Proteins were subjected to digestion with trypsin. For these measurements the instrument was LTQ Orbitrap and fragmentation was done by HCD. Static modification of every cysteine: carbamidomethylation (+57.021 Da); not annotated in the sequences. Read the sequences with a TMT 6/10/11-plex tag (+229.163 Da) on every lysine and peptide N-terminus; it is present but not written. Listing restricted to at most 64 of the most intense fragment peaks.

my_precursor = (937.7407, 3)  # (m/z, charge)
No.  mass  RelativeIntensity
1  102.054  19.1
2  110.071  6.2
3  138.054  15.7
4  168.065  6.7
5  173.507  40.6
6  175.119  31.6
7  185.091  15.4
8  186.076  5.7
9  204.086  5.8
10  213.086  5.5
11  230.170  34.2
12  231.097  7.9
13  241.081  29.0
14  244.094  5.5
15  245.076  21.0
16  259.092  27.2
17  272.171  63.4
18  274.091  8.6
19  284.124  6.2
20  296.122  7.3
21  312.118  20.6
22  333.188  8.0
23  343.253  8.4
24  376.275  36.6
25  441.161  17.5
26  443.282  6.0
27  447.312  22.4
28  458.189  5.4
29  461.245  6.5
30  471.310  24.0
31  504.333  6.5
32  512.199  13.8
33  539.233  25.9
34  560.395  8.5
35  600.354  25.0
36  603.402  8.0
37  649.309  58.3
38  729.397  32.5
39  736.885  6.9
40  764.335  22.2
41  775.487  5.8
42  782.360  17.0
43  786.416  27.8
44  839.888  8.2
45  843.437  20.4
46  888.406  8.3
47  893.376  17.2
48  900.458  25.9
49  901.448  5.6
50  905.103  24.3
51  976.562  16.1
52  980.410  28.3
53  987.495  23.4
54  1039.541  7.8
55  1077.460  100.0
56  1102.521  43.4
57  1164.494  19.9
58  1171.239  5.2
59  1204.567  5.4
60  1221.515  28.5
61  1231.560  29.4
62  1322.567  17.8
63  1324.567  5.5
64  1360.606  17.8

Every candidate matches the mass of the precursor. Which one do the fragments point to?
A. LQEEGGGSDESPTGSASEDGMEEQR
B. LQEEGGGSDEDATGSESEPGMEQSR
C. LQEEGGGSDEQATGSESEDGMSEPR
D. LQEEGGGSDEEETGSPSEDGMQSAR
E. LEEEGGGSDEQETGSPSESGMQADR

D, namely LQEEGGGSDEEETGSPSEDGMQSAR.

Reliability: 0.99
Fragment annotation: 102.054 -> Imm-E, 175.119 -> y1, 185.091 -> SP internal, 213.086 -> ET-H2O internal, 230.170 -> intact tag, 231.097 -> ET internal, 241.081 -> EE-H2O internal, 244.094 -> EGG internal, 245.076 -> DE internal, 259.092 -> EE internal, 333.188 -> y3, 343.253 -> b1, 461.245 -> y4, 471.310 -> b2, 539.233 -> y10++, 600.354 -> b3, 649.309 -> y6, 729.397 -> b4, 764.335 -> y7, 786.416 -> b5, 843.437 -> b6, 893.376 -> y8, 900.458 -> b7, 980.410 -> y9, 987.495 -> b8, 1077.460 -> y10, 1102.521 -> b9, 1164.494 -> y11, 1221.515 -> y12, 1231.560 -> b10, 1322.567 -> y13, 1360.606 -> b11